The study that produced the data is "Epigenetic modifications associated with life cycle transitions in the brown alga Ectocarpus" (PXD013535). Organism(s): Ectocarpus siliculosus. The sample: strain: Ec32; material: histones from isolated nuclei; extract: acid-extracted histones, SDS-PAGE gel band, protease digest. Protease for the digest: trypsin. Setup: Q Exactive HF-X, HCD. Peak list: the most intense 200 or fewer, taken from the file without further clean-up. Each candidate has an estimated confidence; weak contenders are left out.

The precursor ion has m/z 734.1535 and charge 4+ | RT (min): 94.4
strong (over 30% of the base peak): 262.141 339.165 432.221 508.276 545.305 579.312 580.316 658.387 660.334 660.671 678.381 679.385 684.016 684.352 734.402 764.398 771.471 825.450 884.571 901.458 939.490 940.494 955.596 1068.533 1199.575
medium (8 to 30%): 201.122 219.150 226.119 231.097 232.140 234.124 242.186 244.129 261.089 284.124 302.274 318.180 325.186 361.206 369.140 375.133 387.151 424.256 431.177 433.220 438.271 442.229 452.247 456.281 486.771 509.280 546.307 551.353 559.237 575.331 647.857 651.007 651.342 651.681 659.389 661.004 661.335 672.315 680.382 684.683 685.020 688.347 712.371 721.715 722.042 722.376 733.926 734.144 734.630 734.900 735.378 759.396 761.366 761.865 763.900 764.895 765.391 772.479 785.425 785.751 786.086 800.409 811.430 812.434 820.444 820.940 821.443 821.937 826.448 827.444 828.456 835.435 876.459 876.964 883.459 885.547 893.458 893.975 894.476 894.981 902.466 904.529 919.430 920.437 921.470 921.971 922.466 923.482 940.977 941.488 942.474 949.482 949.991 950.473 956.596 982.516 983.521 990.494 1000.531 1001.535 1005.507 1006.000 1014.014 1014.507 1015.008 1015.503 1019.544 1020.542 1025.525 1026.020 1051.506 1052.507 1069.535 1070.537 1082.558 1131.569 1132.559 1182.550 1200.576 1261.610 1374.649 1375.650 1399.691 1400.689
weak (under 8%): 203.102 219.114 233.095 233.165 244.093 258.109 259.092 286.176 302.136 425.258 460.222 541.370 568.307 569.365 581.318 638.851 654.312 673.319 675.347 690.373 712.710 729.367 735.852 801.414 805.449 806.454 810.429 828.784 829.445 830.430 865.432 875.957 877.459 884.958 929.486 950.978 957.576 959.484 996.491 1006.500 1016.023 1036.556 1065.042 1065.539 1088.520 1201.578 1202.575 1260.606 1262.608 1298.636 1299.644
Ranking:
1. [-17.0265]-QLNIKPQVDKFIFDDGHAIILLAEGR [99%]
Formula: C135H213N35O38; Calculated monoisotopic mass: 2932.5811 Da; Intensity explained: 32%; Bond coverage: 20 of 25; Source protein: Adenosylhomocysteinase (SAH1, D7G8Q4); Neutral mass: 2932.585 Da; Order not fixed by the main ion series: Q1-N3, P6-Q7, A23-E24, G25-R26
Ions assigned:
- y2, 232.14
- internal-AEG, 258.11
- internal-PQV, 325.19
- b3, 339.17
- a4, 424.26
- a4 isotope, 425.26
- y4, 432.22
- y4 isotope, 433.22
- b4, 452.25
- y5, 545.31
- y5 isotope, 546.31
- internal-PQVDK, 568.31
- y11^2, 575.33
- b11-H2O^2, 638.85
- b11^2, 647.86
- y6, 658.39
- y6 isotope, 659.39
- b17^3, 660.33
- b17^3 isotope, 660.67
- b17^3 2nd isotope, 661.00
- b17^3 3rd isotope, 661.34
- b18^3, 684.02
- b18^3 isotope, 684.35
- b18^3 2nd isotope, 684.68
- b18^3 3rd isotope, 685.02
- y13^2, 690.37
- b19^3, 721.72
- b20^3, 759.40
- y14^2, 763.90
- y7, 771.47
- y7 isotope, 772.48
- y21^3, 785.43
- b7, 805.45
- b7 isotope, 806.45
- y15-H2O^2, 811.43
- y15^2, 820.44
- y15^2 isotope, 820.94
- y15^2 2nd isotope, 821.44
- b14^2, 835.44
- y8, 884.57
- y16-H2O^2, 884.96
- y16^2, 893.98
- y16^2 isotope, 894.48
- y16^2 2nd isotope, 894.98
- b8, 904.53
- b16^2, 921.47
- b16^2 isotope, 921.97
- b16^2 2nd isotope, 922.47
- y9, 955.60
- y9 isotope, 956.60
- b9, 1019.54
- b9 isotope, 1020.54
- b18^2, 1025.53
- b18^2 isotope, 1026.02
Further peaks fit a co-eluting peptide: ATEEQLKTVMENFVAFVDK (3+), giving y2 262.14, b3 302.14, y3 361.21, b4 431.18, y4 508.28, b5 559.24, y5 579.31, b6 672.32, y6 678.38, b7 800.41, y7 825.45, b8 901.46, y8 939.49, b9 1000.53, y9 1068.53, b10 1131.57, y10 1199.58, b11 1260.61, y11 1298.64, b12 1374.65, y12 1399.69